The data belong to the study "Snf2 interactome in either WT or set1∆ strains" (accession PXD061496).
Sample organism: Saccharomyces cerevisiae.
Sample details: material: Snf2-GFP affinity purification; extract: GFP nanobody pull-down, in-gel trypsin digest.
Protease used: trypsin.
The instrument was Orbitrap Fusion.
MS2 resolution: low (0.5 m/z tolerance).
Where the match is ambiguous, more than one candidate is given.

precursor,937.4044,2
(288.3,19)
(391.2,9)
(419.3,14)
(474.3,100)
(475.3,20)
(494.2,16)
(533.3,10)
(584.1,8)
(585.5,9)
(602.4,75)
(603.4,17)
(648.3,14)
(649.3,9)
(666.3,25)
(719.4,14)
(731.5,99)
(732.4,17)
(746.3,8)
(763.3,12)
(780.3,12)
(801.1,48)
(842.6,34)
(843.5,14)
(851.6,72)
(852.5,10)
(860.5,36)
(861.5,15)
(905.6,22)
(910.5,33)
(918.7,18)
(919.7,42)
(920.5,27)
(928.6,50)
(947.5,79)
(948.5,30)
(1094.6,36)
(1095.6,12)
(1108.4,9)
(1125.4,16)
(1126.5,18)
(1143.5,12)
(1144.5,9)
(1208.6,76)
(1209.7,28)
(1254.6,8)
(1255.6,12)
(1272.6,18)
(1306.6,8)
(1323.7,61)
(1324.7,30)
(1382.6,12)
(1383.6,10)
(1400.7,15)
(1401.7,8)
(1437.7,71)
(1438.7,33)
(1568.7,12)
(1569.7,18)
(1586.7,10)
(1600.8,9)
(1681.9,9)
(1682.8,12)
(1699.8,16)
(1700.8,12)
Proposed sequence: TATYNDNM(+15.99)SEEQWLR (99%)
Modified residues: oxidation on M8
Molecular formula: C78H116N22O30S
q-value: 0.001
From protein: Transcription regulatory protein SNF2 (SNF2, P22082)
Location: 1356-1370
Organism: Saccharomyces cerevisiae
Precursor neutral mass: 1872.794 Da
Order not fixed by the main ion series: T1-A2
Assigned peaks: y2+ 288.3 | b4-H2O+ 419.3 | y3+ 474.3 | y3+ 13C 475.3 | b5-H2O+ 533.3 | y4+ 602.4 | y4+ 13C 603.4 | b6-H2O+ 648.3 | b6+ 666.3 | y11++ 719.4 | y5+ 731.5 | y5+ 13C 732.4 | b7-NH3+ 763.3 | b7+ 780.3 | y12++ 801.1 | y13++ 851.6 | y6+ 860.5 | y6+ 13C 861.5 | precursor-H2O++ 928.6 | y7+ 947.5 | y7+ 13C 948.5 | y8+ 1094.6 | y8+ 13C 1095.6 | b10-H2O+ 1125.4 | b10-NH3+ 1126.5 | b10+ 1143.5 | b10+ 13C 1144.5 | y9+ 1208.6 | y9+ 13C 1209.7 | b11-NH3+ 1255.6 | b11+ 1272.6 | y10-NH3+ 1306.6 | y10+ 1323.7 | y10+ 13C 1324.7 | b12-H2O+ 1382.6 | b12-H2O+ 13C 1383.6 | b12+ 1400.7 | b12+ 13C 1401.7 | y11+ 1437.7 | y11+ 13C 1438.7 | b13-H2O+ 1568.7 | b13-NH3+ 1569.7 | b13+ 1586.7 | y12+ 1600.8 | b14-NH3+ 1682.8 | b14+ 1699.8 | b14+ 13C 1700.8